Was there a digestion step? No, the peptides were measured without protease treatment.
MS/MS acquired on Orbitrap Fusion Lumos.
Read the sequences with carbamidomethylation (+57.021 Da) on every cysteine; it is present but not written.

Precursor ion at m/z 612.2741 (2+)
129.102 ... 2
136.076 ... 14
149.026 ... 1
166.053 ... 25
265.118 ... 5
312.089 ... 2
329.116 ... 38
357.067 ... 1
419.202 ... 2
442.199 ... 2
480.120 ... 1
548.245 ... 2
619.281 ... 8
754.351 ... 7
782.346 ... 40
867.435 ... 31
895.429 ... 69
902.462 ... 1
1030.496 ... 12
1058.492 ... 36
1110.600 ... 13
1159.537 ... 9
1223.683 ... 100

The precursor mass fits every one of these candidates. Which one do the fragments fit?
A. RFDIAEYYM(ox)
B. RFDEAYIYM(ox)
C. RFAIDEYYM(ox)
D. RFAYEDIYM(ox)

B, that is, RFDEAYIYM(ox). b and y ions matched in the spectrum: 5 for A, 9 for B, 4 for C and 6 for D.

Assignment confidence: very strong, 99%
Annotated peaks: 895.429 b7, 782.346 b6, 329.116 y2, 1058.492 b8, 867.435 a7, 166.053 y1, 136.076 Y immonium, 1030.496 a8, 619.281 b5, 754.351 a6, 265.118 y2-CH4SO, 442.199 y3, 548.245 b4, 419.202 b3